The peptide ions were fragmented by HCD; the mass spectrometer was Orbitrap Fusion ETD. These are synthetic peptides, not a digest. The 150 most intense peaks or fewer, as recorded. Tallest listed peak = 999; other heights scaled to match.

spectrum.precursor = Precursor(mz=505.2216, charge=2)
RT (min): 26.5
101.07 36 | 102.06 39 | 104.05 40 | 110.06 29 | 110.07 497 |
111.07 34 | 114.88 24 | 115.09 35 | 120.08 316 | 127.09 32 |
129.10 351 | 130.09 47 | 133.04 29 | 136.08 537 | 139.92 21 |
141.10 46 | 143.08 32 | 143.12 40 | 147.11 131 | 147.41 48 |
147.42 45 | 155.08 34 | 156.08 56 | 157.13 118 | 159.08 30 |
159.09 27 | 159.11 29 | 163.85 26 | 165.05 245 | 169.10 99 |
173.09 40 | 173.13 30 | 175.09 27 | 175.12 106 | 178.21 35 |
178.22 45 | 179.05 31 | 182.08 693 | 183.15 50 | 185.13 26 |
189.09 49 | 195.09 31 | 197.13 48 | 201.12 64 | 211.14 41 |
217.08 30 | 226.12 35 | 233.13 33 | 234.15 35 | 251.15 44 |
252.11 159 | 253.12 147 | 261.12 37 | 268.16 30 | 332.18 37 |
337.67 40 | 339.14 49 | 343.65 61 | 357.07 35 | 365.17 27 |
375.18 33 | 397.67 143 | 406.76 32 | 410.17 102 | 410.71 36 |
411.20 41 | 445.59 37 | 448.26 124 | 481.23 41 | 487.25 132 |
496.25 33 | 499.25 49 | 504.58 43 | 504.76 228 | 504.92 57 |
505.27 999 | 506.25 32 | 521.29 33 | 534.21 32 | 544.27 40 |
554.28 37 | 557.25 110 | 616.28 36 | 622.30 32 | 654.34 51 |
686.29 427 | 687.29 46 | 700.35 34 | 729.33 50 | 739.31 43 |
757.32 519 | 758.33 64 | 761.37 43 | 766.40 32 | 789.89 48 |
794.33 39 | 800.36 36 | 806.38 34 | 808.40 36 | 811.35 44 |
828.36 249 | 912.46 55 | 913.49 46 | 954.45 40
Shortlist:
#1 NHSAFEAAY (very strong)
Formula: C45H60N12O15
Calculated monoisotopic mass: 1008.4301 Da
Error: -1.4 ppm
Explained intensity: 45%
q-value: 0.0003
Specificity: one end was not made by the enzyme
Order not shown by the fragments: N1-H2
Peak identities:
102.06 → Imm-E
110.07 → Imm-H
111.07 → Imm-H M+1
115.09 → int AA-CO
120.08 → Imm-F
136.08 → Imm-Y
143.08 → int AA
159.08 → int SA
182.08 → y1
252.11 → b2
253.12 → y2
339.14 → b3
343.65 → b6 2+
410.17 → b4
557.25 → b5
686.29 → b6
687.29 → b6 M+1
729.33 → a7
739.31 → b7-H2O
757.32 → b7
758.33 → b7 M+1
800.36 → a8
828.36 → b8